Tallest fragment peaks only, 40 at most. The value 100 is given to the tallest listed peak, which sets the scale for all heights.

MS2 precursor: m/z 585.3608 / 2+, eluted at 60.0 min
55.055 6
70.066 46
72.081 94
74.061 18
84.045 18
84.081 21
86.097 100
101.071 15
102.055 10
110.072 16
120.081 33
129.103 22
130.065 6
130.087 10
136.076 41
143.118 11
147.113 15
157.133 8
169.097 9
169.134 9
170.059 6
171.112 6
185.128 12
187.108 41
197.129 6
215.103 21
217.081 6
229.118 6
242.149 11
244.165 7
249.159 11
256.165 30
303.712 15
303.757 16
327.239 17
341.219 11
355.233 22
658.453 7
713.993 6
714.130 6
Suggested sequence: VDTPVLILTAK (confidence 90%)
Modifications: none
Monoisotopic mass: 1168.7067 Da
Precursor mass error: +0.3 ppm
Share of listed intensity explained: 54%
Backbone bonds with an ion: 3 of 10
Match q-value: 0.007
Observed mass: 1168.707 Da
Order taken from the database: V1-D2, T3-V5, L6-A10
Assigned peaks:
* 70.066 = immonium P
* 72.081 = immonium V
* 74.061 = immonium T
* 84.081 = immonium K-17
* 86.097 = immonium L/I
* 129.103 = y1-18
* 130.087 = y1-17
* 147.113 = y1
* 169.134 = int. PV-28
* 187.108 = a2
* 197.129 = int. PV
* 215.103 = b2
* 217.081 = int. DT
* 658.453 = y6

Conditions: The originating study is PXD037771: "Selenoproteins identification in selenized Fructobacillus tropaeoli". The sample was taken from Fructobacillus tropaeoli. Experimental condition: strain: CRL 2034; material: cell-free extract; medium: MRSf; time: 24 h growth; extract: size-exclusion chromatography selenium peak fraction, trypsin digest. Proteins were subjected to digestion with trypsin. Precursors were fragmented using HCD; instrument: Q Exactive HF.